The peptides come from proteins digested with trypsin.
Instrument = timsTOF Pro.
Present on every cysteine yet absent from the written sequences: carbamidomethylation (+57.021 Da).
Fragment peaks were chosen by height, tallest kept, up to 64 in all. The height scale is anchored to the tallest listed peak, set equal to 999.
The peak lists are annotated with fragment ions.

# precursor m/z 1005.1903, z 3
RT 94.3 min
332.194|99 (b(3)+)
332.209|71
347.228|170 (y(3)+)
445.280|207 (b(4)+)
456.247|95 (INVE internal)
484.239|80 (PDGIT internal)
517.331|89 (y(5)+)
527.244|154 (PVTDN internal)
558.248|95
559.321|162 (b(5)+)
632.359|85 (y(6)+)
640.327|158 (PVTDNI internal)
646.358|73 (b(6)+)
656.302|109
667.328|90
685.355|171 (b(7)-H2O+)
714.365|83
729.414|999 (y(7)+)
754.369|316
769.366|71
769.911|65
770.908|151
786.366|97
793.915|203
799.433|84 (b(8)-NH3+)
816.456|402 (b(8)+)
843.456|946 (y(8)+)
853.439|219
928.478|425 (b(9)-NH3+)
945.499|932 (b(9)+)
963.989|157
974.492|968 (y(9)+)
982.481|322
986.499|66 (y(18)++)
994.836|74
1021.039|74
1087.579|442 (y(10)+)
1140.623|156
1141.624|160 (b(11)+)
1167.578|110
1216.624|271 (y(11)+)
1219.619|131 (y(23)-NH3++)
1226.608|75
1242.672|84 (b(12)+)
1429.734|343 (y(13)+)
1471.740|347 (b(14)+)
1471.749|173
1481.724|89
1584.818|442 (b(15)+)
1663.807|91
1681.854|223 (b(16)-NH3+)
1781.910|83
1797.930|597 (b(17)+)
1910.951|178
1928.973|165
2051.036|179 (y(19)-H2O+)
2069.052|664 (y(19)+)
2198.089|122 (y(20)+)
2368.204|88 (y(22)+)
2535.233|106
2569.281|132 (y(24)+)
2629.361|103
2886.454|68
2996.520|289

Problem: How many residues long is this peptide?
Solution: The peptide has 28 residues.

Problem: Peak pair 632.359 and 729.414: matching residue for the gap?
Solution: Spacing 97.055 -> proline (P), residue mass 97.053.

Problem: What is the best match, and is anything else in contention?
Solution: IFALNSGLEPVTDNINVEIMNPDGITVK (very high, 99%)

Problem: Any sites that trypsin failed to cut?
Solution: No site was missed.

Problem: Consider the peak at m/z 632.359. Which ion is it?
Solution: Ion y(6)+ is the peak at m/z 632.359: the last 6 residues (DGITVK), charge 1+.